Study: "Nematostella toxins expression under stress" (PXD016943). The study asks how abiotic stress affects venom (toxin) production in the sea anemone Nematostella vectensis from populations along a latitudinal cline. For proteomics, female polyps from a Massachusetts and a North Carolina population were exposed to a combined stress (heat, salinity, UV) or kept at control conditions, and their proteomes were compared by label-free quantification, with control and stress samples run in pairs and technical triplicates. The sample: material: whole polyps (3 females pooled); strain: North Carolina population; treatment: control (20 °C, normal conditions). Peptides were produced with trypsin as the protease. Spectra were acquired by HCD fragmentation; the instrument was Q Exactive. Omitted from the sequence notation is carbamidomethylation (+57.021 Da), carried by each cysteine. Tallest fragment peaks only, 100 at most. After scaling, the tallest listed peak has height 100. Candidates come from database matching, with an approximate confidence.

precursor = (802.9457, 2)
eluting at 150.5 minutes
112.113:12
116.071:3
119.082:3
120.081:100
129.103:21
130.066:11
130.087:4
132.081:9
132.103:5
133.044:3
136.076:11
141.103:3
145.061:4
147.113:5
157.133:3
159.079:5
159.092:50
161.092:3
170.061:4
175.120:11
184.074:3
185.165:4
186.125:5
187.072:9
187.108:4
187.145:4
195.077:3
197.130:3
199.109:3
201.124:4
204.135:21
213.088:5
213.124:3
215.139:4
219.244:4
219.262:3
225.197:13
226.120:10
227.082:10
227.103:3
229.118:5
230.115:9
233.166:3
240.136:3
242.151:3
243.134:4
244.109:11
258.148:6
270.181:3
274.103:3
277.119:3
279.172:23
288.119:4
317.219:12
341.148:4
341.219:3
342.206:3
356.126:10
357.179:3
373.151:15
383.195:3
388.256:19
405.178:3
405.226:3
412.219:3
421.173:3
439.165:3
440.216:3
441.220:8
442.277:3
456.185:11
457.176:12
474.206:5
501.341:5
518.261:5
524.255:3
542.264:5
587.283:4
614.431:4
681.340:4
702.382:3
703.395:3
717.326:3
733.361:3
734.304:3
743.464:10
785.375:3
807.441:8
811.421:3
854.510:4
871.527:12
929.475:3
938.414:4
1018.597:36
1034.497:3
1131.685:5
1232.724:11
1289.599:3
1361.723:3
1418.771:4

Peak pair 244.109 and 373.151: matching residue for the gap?
The difference is 129.042, which corresponds to glutamate (E), residue mass 129.043.

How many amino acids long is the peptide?
A total of 14 residues.

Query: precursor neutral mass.
Taking the proton mass 1.00728 off the m/z and then multiplying by 2 gives 1603.877 Da.

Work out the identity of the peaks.
Imm-F 120.081
Imm-W 159.092
y9 1018.597
y2 204.135
y1-H2O 129.103
y4 388.256
b3 373.151
y3 317.219
y8 871.527
b2 244.109
b4-H2O 456.185
y11 1232.724
y7 743.464
int. GE 187.072
y10 1131.685
y2-H2O 186.125
y1 147.113
y5 501.341
int. IFQE 518.261
int. TI 215.139
int. GET 288.119
b5 587.283
int. EL 243.134
y6 614.431
int. TI-CO 187.145
y2-NH3 187.108
y1-NH3 130.087
int. TI-H2O 197.130
int. FQE 405.178
int. ALG 242.151

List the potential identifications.
1. WGETIFQELIALGK (0.99)